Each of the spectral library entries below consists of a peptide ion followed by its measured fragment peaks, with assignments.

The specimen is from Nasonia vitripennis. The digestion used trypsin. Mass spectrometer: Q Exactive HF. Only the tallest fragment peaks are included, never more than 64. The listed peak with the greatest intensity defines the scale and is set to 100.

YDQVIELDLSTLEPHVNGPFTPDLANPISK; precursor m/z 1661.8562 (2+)
    (234.144,13) (y2)
    (343.161,7) (internal DQV)
    (407.155,29) (b3)
    (444.281,82) (y4)
    (478.228,9) (a4)
    (506.223,30) (b4)
    (511.249,6) (internal PDLAN)
    (558.325,29) (y5)
    (574.287,6)
    (591.316,6) (a5)
    (619.309,20) (b5)
    (629.361,15) (y6)
    (698.370,7)
    (742.445,37) (y7)
    (748.350,22) (b6)
    (861.434,16) (b7)
    (902.471,7) (y17(2+))
    (954.524,57) (y9)
    (958.452,6) (b8-H2O)
    (976.461,28) (b8)
    (1055.573,13) (y10)
    (1062.503,8)
    (1089.545,22) (b9)
    (1174.127,8) (y22(2+))
    (1174.618,13)
    (1176.581,9) (b10)
    (1241.608,7)
    (1259.618,7) (b11-H2O)
    (1288.675,8)
    (1299.696,15) (y12)
    (1356.714,27) (y13)
    (1360.664,12)
    (1372.702,8) (b12-H2O)
    (1470.759,29) (y14)
    (1519.754,10) (b13)
    (1523.305,11)
    (1569.827,12) (y15)
    (1570.818,14) (y15 13C)
    (1652.838,8) (p-H2O(2+))
    (1653.344,26) (p-NH3(2+))
    (1706.885,9) (y16)
    (1753.866,10) (b15)
    (1785.949,6)
    (1786.919,13) (y17-NH3)
    (1803.948,100) (y17)
    (1806.888,13)
    (1852.946,14) (b16)
    (1914.990,8) (y18-H2O)
    (1915.966,11) (y18-NH3)
    (1932.984,18) (y18)
    (1966.984,12) (b17)
    (2024.000,6) (b18)
    (2046.064,9) (y19)
    (2147.113,12) (y20)
    (2234.166,14) (y21)
    (2347.253,10) (y22)
    (2351.190,6)
    (2369.190,10)
    (2462.283,9)
    (2581.270,9) (b23)
    (2705.411,8)
    (2765.378,6) (b25)
    (2879.420,9) (b26)
    (2880.437,20) (b26 13C)
Match probability: 90%

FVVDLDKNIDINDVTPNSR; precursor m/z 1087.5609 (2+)
    (175.119,28) (y1)
    (204.086,13)
    (219.149,35) (a2)
    (247.144,57) (b2)
    (346.213,12) (b3)
    (416.262,10)
    (443.214,17) (internal VDLD)
    (456.217,14) (y4-NH3)
    (461.239,33) (b4)
    (473.246,100) (y4)
    (546.329,11)
    (574.296,59) (y5)
    (588.309,12)
    (673.362,53) (y6)
    (689.351,20) (b6)
    (699.363,12)
    (725.369,16)
    (743.386,25) (y13(2+))
    (788.384,23) (y7)
    (801.405,11)
    (817.441,11) (b7)
    (824.436,12)
    (857.439,16) (y15(2+))
    (857.940,19) (y15(2+) 13C)
    (902.432,46) (y8)
    (913.473,16) (b8-H2O)
    (914.958,22) (y16(2+))
    (931.486,30) (b8)
    (939.469,11)
    (944.465,14)
    (964.493,28) (y17(2+))
    (1015.518,65) (y9)
    (1044.576,25) (b9)
    (1045.594,13)
    (1070.529,10)
    (1075.559,15)
    (1078.550,20) (p-H2O(2+))
    (1079.044,55) (p-NH3(2+))
    (1081.531,28)
    (1081.866,21)
    (1082.196,14)
    (1106.571,13)
    (1130.542,84) (y10)
    (1149.570,13)
    (1150.056,33)
    (1159.598,32) (b10)
    (1196.602,10)
    (1197.605,11)
    (1206.605,11)
    (1243.629,39) (y11)
    (1311.640,12)
    (1312.636,13)
    (1333.695,11)
    (1357.669,87) (y12)
    (1359.661,19)
    (1467.849,31)
    (1485.762,41) (y13)
    (1501.728,18)
    (1502.753,12)
    (1584.786,11)
    (1600.796,52)
    (1701.876,10) (b15)
    (1713.875,12) (y15)
    (1828.935,17)
Match probability: 99%

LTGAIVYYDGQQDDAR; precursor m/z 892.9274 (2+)
    (129.102,18)
    (136.075,8) (immonium Y)
    (147.113,9)
    (171.113,7)
    (175.119,14) (y1)
    (187.144,8) (a2)
    (197.128,5) (b2-H2O)
    (213.159,5) (internal IV)
    (215.139,10) (b2)
    (230.114,20) (internal TGA)
    (242.149,15) (internal GAI)
    (246.156,31) (y2)
    (248.160,12)
    (254.149,18) (b3-H2O)
    (272.159,12) (b3)
    (298.173,7)
    (315.202,35) (a4)
    (325.186,10) (b4-H2O)
    (329.181,6)
    (341.218,7) (internal GAIV)
    (343.197,66) (b4)
    (361.183,14) (y3)
    (361.244,8)
    (397.245,6)
    (411.261,6)
    (414.200,11)
    (414.271,5)
    (424.257,7)
    (428.286,16) (a5)
    (438.272,9) (b5-H2O)
    (442.265,24)
    (456.281,20) (b5)
    (510.329,5)
    (513.269,7)
    (527.354,6) (a6)
    (537.341,6) (b6-H2O)
    (555.354,8) (b6)
    (573.324,27)
    (604.269,6) (y5)
    (605.337,5)
    (636.345,7)
    (686.408,11)
    (723.375,11)
    (789.347,52) (y7)
    (807.927,5)
    (810.409,26)
    (818.888,5)
    (858.456,9)
    (884.455,8)
    (904.373,33) (y8)
    (923.494,15)
    (994.531,11)
    (1067.436,57) (y9)
    (1098.541,7)
    (1101.570,9)
    (1210.608,8)
    (1211.617,16)
    (1212.636,9)
    (1230.500,100) (y10)
    (1271.687,14)
    (1329.570,79) (y11)
    (1426.685,6)
    (1442.649,21) (y12)
    (1570.708,7) (y14)
Match probability: 99%

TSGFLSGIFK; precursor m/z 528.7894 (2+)
    (74.061,24) (a1)
    (84.045,7)
    (84.081,17) (immonium K-NH3)
    (86.097,100) (immonium L/I)
    (87.056,4)
    (98.060,4)
    (102.055,6)
    (110.071,6)
    (116.071,12)
    (120.081,38) (immonium F)
    (129.102,31) (y1-H2O)
    (130.086,11) (y1-NH3)
    (136.076,17)
    (143.081,14)
    (143.118,5) (internal GI-CO)
    (145.060,6) (internal SG)
    (147.113,17) (y1)
    (157.133,3)
    (159.091,8)
    (161.092,58) (a2)
    (171.077,10) (b2-H2O)
    (171.112,4) (internal GI)
    (175.119,5)
    (177.102,8)
    (183.112,3) (internal LS-H2O)
    (185.128,4)
    (185.164,4)
    (189.087,39) (b2)
    (199.180,9)
    (201.123,5) (internal LS)
    (215.139,4)
    (217.134,4)
    (227.175,4)
    (228.098,19) (b3-H2O)
    (233.165,3) (internal FL-CO)
    (242.149,3)
    (246.107,8) (b3)
    (249.159,4)
    (258.143,6) (internal LSG)
    (261.159,4) (internal FL)
    (276.170,4) (y2-H2O)
    (292.130,6) (internal SGF)
    (294.181,23) (y2)
    (303.144,4)
    (365.181,8)
    (405.213,5) (internal SGFL)
    (460.239,8)
    (462.236,4)
    (464.287,9) (y4)
    (497.769,6)
    (547.321,3)
    (551.319,28) (y5)
    (577.339,3)
    (612.376,5)
    (636.829,4)
    (664.401,31) (y6)
    (725.453,4)
    (741.870,3)
    (742.371,5)
    (778.458,4)
    (811.472,12) (y7)
    (812.461,5)
    (868.491,40) (y8)
    (955.523,10) (y9)
Match probability: 99%

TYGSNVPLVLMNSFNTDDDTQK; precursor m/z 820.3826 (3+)
    (171.112,21)
    (175.119,38)
    (183.149,27)
    (199.180,20)
    (201.123,31)
    (211.144,40)
    (215.139,31)
    (237.123,100) (a2)
    (265.118,29) (b2)
    (310.212,28) (internal VPL)
    (358.164,27)
    (465.753,28)
    (544.291,34)
    (604.275,28) (b6-H2O)
    (605.264,31) (b6-NH3)
    (622.282,44) (b6)
    (657.365,29)
    (674.317,24)
    (713.883,23)
    (721.306,26) (y6)
    (770.447,26)
    (789.365,64)
    (790.378,33)
    (798.897,22)
    (822.346,36) (y7)
    (829.476,22)
    (832.410,40) (b8)
    (883.547,50)
    (884.536,21)
    (896.930,21)
    (898.410,27)
    (902.463,48)
    (910.451,21)
    (910.914,21) (y16-NH3(2+))
    (919.388,24)
    (925.441,22)
    (930.501,36)
    (931.491,70) (b9)
    (936.382,78) (y8)
    (938.469,23)
    (960.463,23) (y17-NH3(2+))
    (995.518,38)
    (996.605,30)
    (1008.494,21)
    (1023.490,25)
    (1032.495,37)
    (1032.982,45)
    (1044.572,41) (b10)
    (1065.527,25)
    (1082.544,29)
    (1083.453,43) (y9)
    (1092.535,21)
    (1097.495,59)
    (1098.517,47)
    (1099.492,37)
    (1106.526,34)
    (1129.587,24)
    (1170.485,48) (y10)
    (1171.507,31)
    (1213.602,24)
    (1267.519,26) (y11-NH3)
    (1284.532,54) (y11)
    (1285.556,33)
    (1415.577,22) (y12)
Match probability: 99%